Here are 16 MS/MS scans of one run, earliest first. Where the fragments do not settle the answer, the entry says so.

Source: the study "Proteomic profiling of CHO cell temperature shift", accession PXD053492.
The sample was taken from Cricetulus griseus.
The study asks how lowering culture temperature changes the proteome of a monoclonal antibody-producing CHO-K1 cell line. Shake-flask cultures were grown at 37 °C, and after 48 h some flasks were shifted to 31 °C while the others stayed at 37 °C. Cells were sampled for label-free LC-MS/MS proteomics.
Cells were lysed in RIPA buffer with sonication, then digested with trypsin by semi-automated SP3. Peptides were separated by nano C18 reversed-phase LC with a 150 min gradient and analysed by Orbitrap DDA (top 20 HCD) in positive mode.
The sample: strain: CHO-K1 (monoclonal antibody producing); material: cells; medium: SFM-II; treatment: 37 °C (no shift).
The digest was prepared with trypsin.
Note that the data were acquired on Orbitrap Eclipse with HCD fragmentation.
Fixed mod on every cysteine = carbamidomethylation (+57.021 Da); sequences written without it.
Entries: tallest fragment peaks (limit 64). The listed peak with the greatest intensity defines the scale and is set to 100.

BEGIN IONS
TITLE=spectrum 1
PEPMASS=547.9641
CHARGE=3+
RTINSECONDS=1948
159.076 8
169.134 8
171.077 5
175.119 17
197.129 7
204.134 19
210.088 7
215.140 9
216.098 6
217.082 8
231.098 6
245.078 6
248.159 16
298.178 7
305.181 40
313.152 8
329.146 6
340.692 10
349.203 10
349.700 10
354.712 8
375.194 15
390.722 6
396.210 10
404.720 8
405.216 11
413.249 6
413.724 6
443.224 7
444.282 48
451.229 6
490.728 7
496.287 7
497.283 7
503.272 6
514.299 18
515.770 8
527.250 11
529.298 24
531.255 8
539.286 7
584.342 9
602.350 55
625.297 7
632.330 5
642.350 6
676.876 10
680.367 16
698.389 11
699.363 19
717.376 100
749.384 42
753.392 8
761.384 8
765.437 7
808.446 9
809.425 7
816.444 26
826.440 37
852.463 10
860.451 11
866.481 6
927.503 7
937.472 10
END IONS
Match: VKANTPSQVN(deam)GTPVTK, 0.99
Molecular formula: C70H120N20O25; Precursor error: -1.8 ppm; Share of listed intensity explained: 50%; Bonds covered: 8 of 15; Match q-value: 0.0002; Residues whose order the peaks leave open: V1-N4, P6-S7, G11-T12, P13-V14, T15-K16
Fragment annotation:
248.16  y2+
444.28  y4+
602.35  y6+
717.38  y7+
816.44  y8+
413.25  b4+
514.30  b5+
698.39  b7+
826.44  b8+
413.72  b8++
584.34  y6-H2O+
699.36  y7-H2O+
496.29  b5-H2O+
680.37  b7-H2O+
340.69  b7-H2O++
404.72  b8-H2O++
159.08  int GT
169.13  int PV-CO
197.13  int PV
216.10  int NT
298.18  int TPV
313.15  int NTP

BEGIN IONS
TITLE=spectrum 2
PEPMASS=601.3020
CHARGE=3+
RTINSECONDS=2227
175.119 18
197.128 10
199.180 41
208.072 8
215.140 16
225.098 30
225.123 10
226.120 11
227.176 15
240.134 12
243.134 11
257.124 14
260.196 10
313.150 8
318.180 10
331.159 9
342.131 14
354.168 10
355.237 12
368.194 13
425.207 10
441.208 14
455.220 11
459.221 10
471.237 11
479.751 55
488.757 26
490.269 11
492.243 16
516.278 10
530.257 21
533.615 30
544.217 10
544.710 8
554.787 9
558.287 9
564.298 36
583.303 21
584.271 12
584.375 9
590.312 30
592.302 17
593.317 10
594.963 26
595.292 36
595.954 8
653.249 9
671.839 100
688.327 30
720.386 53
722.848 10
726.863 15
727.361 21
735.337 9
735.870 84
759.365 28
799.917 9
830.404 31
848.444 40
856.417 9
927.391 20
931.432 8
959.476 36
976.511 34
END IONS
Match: SDKQYAEIYTRPSSR isolated at M+1, 0.99
Molecular formula: C77H121N23O27; Share of listed intensity explained: 37%; Bonds covered: 8 of 14; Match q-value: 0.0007; Residues whose order the peaks leave open: S1-D2, I8-P12
Fragment annotation:
175.12  y1+
490.27  y8++
554.79  y9++
590.31  y10++
671.84  y11++
735.87  y12++
799.92  y13++
533.62  y13+++
331.16  b3+
459.22  b4+
726.86  b12++
848.44  y7-H2O+
425.21  y7-NH3++
727.36  y12-NH3++
313.15  b3-H2O+
441.21  b4-H2O+
594.96  parent-H2O+++
595.29  parent-NH3+++

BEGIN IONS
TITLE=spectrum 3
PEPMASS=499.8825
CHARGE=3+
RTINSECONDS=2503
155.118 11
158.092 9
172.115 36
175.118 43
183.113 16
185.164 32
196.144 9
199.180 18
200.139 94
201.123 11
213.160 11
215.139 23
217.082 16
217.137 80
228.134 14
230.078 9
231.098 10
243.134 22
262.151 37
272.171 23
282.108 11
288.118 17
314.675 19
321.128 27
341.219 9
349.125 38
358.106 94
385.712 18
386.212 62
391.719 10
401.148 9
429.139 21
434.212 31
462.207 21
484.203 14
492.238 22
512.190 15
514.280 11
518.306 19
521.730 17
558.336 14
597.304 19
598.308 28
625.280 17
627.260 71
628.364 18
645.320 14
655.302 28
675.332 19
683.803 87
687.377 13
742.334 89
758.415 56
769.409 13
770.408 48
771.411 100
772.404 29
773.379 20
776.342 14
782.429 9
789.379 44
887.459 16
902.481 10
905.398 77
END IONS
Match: MIN(-nh3)GGHYSYTESR, 0.70; other, 0.30
Fragment annotation:
175.12  y1+
262.15  y2+
492.24  y4+
655.30  y5+
742.33  y6+
905.40  y7+
521.73  y8++
627.26  y11++
683.80  y12++
158.09  y1-NH3+
217.14  a2+
349.13  int N(-nh3)GGH

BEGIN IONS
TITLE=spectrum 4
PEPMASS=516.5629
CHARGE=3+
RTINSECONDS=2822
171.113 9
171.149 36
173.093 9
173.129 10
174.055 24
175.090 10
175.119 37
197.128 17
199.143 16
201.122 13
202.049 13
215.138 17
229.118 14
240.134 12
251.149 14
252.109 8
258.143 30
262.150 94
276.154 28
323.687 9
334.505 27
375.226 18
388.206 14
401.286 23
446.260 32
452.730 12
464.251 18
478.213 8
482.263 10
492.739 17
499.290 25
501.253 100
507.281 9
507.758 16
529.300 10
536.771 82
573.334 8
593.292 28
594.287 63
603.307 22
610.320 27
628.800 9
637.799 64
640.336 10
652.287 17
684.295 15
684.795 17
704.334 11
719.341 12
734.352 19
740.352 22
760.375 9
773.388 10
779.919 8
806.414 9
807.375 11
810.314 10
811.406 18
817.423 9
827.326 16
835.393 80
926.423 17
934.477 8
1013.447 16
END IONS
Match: W(diox)LHNEDQM(ox)AVEK, 0.40; other, 0.60
Fragment annotation:
276.15  y2+
375.23  y3+
446.26  y4+
593.29  y5+
827.33  b6+
258.14  y2-H2O+
529.30  y5-CH4SO+
704.33  y6-NH3+
810.31  b6-NH3+

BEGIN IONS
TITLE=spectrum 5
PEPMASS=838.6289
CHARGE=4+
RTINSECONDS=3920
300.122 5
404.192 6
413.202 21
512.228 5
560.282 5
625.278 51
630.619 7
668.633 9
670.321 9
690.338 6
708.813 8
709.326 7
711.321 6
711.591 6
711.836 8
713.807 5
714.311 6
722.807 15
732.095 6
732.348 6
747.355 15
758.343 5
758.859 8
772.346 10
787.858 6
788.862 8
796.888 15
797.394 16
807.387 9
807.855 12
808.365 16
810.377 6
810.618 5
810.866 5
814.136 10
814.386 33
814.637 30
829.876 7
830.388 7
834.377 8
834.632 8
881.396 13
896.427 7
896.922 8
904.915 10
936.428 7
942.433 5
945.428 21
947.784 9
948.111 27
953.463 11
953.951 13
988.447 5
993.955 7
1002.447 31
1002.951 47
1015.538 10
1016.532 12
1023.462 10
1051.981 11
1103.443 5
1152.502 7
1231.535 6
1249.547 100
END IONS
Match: LSET(ph)PPKEGGSGSHVAFQNVPESEHMSSFAK, 0.30; LS(ph)ETPPKEGGSGSHVAFQNVPESEHMSSFAK, 0.30; LSETPPKEGGS(ph)GSHVAFQNVPESEHMSSFAK, 0.15; LSETPPKEGGSGS(ph)HVAFQNVPESEHMSSFAK, 0.10; other, 0.15
The fragments leave the site open.
Fragment annotation, taking the likeliest candidate:
670.32  y6+
807.39  y7+
404.19  y7++
936.43  y8+
1023.46  y9+
512.23  y9++
1152.50  y10+
1249.55  y11+
625.28  y11++
904.92  y16++
711.32  y19+++
947.78  y27+++
722.81  b14++
772.35  b15++
807.86  b16++
881.40  b17++
945.43  b18++
630.62  b18+++
1002.45  b19++
668.63  b19+++
1051.98  b20++
1231.54  y11-H2O+
413.20  b4-H3PO4+
713.81  b14-H2O++
758.86  b16-H3PO4++
896.43  b18-H3PO4++
953.46  b19-H3PO4++
814.14  parent-H3PO4++++
834.38  parent-NH3++++
714.31  b14-H2O++ 13C
814.39  parent-H3PO4++++ 13C
814.64  parent-H3PO4++++ 13C2
834.63  parent-NH3++++ 13C
896.92  b18-H3PO4++ 13C
948.11  y27+++ 13C
1002.95  b19++ 13C

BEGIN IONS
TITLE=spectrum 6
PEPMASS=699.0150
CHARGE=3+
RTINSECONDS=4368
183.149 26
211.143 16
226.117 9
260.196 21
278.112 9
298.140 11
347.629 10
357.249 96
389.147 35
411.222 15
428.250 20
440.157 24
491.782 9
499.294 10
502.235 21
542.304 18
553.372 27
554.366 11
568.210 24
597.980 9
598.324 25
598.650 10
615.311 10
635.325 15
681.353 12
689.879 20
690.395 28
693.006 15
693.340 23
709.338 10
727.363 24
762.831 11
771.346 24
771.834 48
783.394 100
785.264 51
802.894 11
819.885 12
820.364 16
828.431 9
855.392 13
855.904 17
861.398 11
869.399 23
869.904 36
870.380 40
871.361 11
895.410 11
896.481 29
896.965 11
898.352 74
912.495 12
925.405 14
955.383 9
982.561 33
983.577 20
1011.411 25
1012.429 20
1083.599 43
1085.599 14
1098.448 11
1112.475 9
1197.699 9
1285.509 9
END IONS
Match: no peptide assigned

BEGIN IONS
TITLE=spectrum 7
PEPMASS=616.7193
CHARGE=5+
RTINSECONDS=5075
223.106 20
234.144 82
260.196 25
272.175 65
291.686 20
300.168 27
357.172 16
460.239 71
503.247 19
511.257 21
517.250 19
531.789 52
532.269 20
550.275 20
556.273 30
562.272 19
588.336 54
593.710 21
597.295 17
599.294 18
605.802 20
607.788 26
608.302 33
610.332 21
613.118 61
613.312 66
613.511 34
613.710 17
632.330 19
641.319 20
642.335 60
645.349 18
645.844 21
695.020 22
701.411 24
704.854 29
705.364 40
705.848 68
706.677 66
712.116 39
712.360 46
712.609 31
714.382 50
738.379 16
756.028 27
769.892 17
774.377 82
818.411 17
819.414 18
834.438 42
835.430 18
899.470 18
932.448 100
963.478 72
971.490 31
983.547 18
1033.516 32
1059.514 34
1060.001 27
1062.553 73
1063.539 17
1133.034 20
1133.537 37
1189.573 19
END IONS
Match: DRKPLQEEDVAEIQHAEEFLIKPESK isolated at M+1, 0.98
Molecular formula: C135H216N36O46; Share of listed intensity explained: 42%; Bonds covered: 14 of 25; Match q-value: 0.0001; Residues whose order the peaks leave open: D1-E8, I13-Q14, P23-E24, S25-K26
Fragment annotation:
234.14  y2+
460.24  y4+
588.34  y5+
701.41  y6+
272.18  y7+++
610.33  y10++
645.84  y11++
714.38  y12++
899.47  y15++
695.02  y18+++
556.27  b9++
605.80  b10++
641.32  b11++
705.85  b12++
1059.51  b18++
706.68  b18+++
1133.03  b19++
1189.57  b20++
705.36  y12-H2O++
769.89  y13-NH3++
1033.52  y18-NH3++
597.30  b10-NH3++
632.33  b11-H2O++
613.12  parent-NH3^5
1133.54  b19++ 13C

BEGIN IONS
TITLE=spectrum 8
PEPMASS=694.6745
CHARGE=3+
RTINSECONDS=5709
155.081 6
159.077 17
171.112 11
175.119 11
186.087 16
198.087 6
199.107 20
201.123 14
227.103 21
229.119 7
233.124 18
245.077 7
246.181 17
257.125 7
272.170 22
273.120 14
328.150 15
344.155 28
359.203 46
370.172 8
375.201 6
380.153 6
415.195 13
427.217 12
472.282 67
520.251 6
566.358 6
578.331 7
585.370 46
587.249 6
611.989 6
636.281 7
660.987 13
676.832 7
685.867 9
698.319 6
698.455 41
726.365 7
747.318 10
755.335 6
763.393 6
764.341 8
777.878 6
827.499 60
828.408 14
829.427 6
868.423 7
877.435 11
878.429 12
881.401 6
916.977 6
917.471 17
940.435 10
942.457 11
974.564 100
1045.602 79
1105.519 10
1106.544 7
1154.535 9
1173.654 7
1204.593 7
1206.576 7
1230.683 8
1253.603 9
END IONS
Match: KALNMGFVDEVLQSSDEAK isolated at M+1, 0.45; other, 0.55
Fragment annotation:
636.28  y6+
764.34  y7+
877.44  y8+
1105.52  b10+
1204.59  b11+
201.12  y2-NH3+
747.32  y7-NH3+

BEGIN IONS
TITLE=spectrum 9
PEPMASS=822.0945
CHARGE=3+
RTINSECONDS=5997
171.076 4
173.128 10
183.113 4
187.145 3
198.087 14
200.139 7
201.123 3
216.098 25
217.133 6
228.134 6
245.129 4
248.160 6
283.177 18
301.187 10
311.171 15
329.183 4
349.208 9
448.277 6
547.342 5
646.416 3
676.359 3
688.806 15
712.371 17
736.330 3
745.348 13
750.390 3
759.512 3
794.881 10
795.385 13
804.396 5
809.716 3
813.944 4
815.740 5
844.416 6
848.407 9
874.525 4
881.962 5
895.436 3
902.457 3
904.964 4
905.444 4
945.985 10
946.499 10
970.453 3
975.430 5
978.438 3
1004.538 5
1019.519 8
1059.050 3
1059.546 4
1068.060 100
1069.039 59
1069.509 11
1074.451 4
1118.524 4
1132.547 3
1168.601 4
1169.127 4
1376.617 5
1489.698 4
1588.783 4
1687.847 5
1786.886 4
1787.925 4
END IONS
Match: GASIPFQFRPETEEDIVVVTTK isolated at M+1, 0.99
Molecular formula: C111H175N27O36; Share of listed intensity explained: 51%; Bonds covered: 13 of 21; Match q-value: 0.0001; Residues whose order the peaks leave open: G1-S3, F8-R9, P10-E14, T21-K22
Fragment annotation:
248.16  y2+
349.21  y3+
448.28  y4+
547.34  y5+
646.42  y6+
759.51  y7+
874.53  y8+
881.96  y15++
945.99  y16++
1019.52  y17++
1068.06  y18++
216.10  b3+
329.18  b4+
1004.54  b9+
795.39  b14++
1059.05  y18-H2O++
1059.55  y18-NH3++
198.09  b3-H2O+
311.17  b4-H2O+
301.19  a4+
173.13  int SI-CO
183.11  int SI-H2O
201.12  int SI
217.13  int PF-CO
245.13  int PF
676.36  int PFQFR

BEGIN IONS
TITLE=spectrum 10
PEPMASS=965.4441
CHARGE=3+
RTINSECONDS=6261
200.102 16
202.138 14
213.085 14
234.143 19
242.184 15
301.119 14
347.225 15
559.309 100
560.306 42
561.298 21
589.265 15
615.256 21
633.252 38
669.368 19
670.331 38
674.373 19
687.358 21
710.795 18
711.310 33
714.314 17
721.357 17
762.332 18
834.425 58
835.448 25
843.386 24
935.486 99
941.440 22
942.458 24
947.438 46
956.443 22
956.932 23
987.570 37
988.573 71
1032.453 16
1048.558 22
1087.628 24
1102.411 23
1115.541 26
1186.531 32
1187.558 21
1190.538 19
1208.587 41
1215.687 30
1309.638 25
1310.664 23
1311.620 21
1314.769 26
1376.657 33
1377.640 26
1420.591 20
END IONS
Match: AGDM(ox)ELKPFNGEDYTCITFQPDLSK isolated at M+2, 0.85; other, 0.15
Molecular formula: C126H190N30O44S2; Share of listed intensity explained: 36%; Bonds covered: 11 of 24; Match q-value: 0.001; Residues whose order the peaks leave open: A1-L6, K7-D13, P21-D22, S24-K25
Fragment annotation:
234.14  y2+
347.23  y3+
559.31  y5+
687.36  y6+
834.43  y7+
935.49  y8+
1048.56  y9+
1208.59  y10+
1309.64  y11+
633.25  b6+
1420.59  b13+
710.80  b13++
670.33  y6-NH3+

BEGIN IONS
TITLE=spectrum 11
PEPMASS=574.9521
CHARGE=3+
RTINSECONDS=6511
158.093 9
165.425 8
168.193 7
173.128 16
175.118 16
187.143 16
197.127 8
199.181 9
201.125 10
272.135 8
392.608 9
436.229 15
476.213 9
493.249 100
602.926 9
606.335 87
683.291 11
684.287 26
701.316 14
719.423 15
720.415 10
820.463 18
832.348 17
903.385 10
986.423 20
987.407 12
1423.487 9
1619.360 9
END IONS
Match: QLSDQEMATILGFNR, 0.99
Molecular formula: C73H119N21O25S; Precursor error: -3.6 ppm; Share of listed intensity explained: 75%; Bonds covered: 8 of 14; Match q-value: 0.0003; Residues whose order the peaks leave open: Q1-E6, F13-N14
Fragment annotation:
175.12  y1+
436.23  y3+
493.25  y4+
606.34  y5+
719.42  y6+
820.46  y7+
701.32  b6+
832.35  b7+
903.39  b8+
158.09  y1-NH3+
272.14  y2-NH3+
683.29  b6-H2O+
684.29  b6-NH3+
986.42  b9-H2O+
987.41  b9-NH3+

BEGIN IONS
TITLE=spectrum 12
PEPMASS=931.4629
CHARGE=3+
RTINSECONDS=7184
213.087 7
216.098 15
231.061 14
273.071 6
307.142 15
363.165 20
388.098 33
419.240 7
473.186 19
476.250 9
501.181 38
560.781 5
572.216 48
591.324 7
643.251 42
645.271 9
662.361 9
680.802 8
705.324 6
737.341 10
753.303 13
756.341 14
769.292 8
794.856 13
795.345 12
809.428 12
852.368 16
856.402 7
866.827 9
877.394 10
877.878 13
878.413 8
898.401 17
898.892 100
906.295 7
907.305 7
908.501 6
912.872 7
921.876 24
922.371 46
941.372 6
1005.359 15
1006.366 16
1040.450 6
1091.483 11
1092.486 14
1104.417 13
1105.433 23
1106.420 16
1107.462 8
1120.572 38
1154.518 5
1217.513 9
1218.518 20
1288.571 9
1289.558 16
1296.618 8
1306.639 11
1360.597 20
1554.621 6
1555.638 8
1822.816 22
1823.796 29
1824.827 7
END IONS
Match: SQFLPVNQQASDGLGEPDVFATAPFR isolated at M+1, 0.85; other, 0.15
Molecular formula: C125H187N33O40; Share of listed intensity explained: 13%; Bonds covered: 10 of 25; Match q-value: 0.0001; Residues whose order the peaks leave open: S1-Q2, P5-L14, G15-E16, P17-D18, T22-A23, P24-R26
Fragment annotation:
419.24  y3+
591.32  y5+
662.36  y6+
809.43  y7+
908.50  y8+
1120.57  y10+
1306.64  y12+
216.10  b2+
363.17  b3+
476.25  b4+

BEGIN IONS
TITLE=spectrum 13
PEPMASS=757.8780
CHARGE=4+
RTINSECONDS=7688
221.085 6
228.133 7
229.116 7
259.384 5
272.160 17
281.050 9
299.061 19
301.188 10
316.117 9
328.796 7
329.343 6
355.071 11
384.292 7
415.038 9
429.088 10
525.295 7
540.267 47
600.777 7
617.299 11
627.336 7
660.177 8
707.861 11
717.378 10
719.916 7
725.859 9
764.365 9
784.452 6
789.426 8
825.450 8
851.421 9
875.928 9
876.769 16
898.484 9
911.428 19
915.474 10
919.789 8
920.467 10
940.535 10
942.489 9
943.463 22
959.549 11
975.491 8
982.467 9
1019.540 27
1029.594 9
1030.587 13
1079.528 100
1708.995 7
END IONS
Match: SLAEDFAEQPIKDAVITVPAFFNQAER with a sodium ion in place of a proton (+21.982 Da) (unlocalised), 0.40; other, 0.60
Fragment annotation:
617.30  y5+
764.37  y6+
911.43  y7+
982.47  y8+
1079.53  y9+
540.27  y9++
1019.54  y18++
876.77  y23+++
919.79  y24+++
943.46  y25+++
272.16  b3+
975.49  b18++

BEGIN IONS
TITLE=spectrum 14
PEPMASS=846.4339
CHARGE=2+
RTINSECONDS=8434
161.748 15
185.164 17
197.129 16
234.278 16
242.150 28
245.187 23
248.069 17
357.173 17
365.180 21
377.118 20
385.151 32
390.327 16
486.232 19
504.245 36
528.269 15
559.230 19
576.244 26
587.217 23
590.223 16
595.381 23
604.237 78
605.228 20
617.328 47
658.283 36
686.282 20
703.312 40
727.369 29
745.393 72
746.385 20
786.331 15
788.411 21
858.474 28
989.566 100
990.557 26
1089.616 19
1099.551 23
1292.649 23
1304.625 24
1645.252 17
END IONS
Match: SCENLVPFSTALQLL, 0.90
Molecular formula: C75H122N18O24S; Precursor error: -4.0 ppm; Share of listed intensity explained: 40%; Bonds covered: 5 of 14; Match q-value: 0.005; Residues whose order the peaks leave open: S1-C2, N4-L5, P7-Q13
Fragment annotation:
245.19  y2+
989.57  y9+
248.07  b2+
377.12  b3+
604.24  b5+
703.31  b6+
587.22  b5-NH3+
686.28  b6-NH3+
576.24  a5+
504.25  int PFSTA
617.33  int PFSTAL

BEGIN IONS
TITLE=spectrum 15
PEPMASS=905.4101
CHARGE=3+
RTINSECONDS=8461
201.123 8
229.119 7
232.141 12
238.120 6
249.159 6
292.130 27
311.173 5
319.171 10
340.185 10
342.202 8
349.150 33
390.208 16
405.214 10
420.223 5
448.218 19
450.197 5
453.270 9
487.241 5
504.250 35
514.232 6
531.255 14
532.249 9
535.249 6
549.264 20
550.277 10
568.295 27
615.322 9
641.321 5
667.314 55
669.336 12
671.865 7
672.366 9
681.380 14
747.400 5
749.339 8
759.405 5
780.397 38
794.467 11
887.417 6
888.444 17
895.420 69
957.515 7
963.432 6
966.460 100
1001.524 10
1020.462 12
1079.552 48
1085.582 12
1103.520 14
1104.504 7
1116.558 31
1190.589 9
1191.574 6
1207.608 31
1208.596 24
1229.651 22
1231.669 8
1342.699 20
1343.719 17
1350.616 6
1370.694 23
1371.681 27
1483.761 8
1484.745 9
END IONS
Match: IFDEN(deam)ELELLM(ox)CGLGDVDVSDWK, 0.45; IFDENELELLM(ox)CGLGDVDVSDWK isolated at M+1, 0.15; other, 0.40
The extra dalton could be deamidation or an isotope peak.
Fragment annotation, taking the likeliest candidate:
448.22  y3+
535.25  y4+
749.34  y6+
963.43  y8+
1020.46  y9+
1190.59  y11+
1350.62  y12+
1104.50  b9+

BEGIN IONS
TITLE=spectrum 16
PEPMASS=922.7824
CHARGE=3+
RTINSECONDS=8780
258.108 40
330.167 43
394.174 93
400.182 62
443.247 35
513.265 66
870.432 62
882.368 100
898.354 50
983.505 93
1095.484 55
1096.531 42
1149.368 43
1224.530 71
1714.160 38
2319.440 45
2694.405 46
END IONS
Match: AAEQILEDLITIDVENVM(ox)EDICSK isolated at M+2, 0.90
Molecular formula: C116H194N28O45S2; Share of listed intensity explained: 49%; Bonds covered: 5 of 23; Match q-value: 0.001; Residues whose order the peaks leave open: A1-Q4, L6-L9, I10-V17, M18-I21, C22-K24
Fragment annotation:
394.17  y3+
898.35  y7+
400.18  b4+
513.27  b5+
983.51  b9+
258.11  int EQ
330.17  int TID
443.25  int DLIT